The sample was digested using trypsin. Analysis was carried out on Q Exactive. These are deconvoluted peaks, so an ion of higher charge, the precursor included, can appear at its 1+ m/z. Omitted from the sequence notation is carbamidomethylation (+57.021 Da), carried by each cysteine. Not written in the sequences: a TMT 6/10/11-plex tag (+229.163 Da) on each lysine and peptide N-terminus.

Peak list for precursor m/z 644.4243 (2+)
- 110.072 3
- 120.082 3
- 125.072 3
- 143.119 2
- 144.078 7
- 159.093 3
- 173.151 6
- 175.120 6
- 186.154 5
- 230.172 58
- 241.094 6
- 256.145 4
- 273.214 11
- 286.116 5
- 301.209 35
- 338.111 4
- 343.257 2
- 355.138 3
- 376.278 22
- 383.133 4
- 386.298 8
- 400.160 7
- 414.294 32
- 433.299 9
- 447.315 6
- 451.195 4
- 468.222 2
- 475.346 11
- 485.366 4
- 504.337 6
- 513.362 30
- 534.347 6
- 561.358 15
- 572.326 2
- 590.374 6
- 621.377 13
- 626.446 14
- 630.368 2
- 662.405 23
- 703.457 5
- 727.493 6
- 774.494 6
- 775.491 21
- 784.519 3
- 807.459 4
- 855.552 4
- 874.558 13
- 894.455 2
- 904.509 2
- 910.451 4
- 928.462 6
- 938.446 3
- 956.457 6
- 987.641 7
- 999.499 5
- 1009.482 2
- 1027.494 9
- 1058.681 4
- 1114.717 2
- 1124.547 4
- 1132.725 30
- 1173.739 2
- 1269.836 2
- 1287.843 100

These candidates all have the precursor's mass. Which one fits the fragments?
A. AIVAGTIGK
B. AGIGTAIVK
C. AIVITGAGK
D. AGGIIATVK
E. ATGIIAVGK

Answer: C

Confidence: 0.99
Peaks accounted for: 230.172 -> tag ion, 273.214 -> a1, 301.209 -> b1, 376.278 -> y1, 386.298 -> a2, 414.294 -> b2, 433.299 -> y2, 485.366 -> a3, 504.337 -> y3, 513.362 -> b3, 561.358 -> y4, 626.446 -> b4, 662.405 -> y5, 727.493 -> b5, 775.491 -> y6, 784.519 -> b6, 855.552 -> b7, 874.558 -> y7, 987.641 -> y8, 1287.843 -> precursor